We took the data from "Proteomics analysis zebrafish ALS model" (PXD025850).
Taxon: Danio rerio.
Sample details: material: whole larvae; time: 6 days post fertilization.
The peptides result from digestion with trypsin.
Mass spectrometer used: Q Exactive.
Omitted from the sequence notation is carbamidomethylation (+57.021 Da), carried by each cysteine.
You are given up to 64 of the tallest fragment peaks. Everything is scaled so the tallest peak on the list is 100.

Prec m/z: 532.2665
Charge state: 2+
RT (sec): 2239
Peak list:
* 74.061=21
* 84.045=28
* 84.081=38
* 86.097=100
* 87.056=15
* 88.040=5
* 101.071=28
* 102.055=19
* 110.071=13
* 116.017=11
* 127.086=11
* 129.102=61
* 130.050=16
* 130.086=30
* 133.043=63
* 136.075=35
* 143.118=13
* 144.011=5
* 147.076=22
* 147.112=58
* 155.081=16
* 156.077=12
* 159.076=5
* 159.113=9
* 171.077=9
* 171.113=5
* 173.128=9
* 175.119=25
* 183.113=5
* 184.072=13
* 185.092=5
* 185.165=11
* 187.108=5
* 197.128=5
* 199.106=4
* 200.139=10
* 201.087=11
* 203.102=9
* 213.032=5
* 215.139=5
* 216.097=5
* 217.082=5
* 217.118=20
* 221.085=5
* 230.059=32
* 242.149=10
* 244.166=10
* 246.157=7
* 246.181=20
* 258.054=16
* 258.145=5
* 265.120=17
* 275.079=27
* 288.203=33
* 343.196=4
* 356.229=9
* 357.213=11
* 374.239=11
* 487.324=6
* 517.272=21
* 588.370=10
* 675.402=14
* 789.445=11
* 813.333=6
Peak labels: 74.061 = imm. T | 84.045 = imm. Q-NH3 | 84.081 = imm. K-NH3 | 86.097 = imm. L/I | 87.056 = imm. N | 101.071 = imm. Q | 129.102 = y1-H2O | 130.086 = y1-NH3 | 133.043 = a1 | 147.112 = y1 | 244.166 = y4²⁺ | 246.181 = y2 | 258.054 = b2-NH3 | 275.079 = b2 | 343.196 = int(TLQ) | 356.229 = y3-H2O | 357.213 = y3-NH3 | 374.239 = y3 | 487.324 = y4 | 588.370 = y5 | 675.402 = y6 | 789.445 = y7
Shortlist: {"CNNSTLQVK": 0.90}
Elemental formula: C42H74N14O16S | Share of listed intensity explained: 54% | Protein match: Adenylyl cyclase-associated protein (cap1, Q6YBS2) | Position in protein: 344-352 | Organism: Danio rerio | Neutral mass: 1062.518 Da | Residues whose order the peaks leave open: C1-N2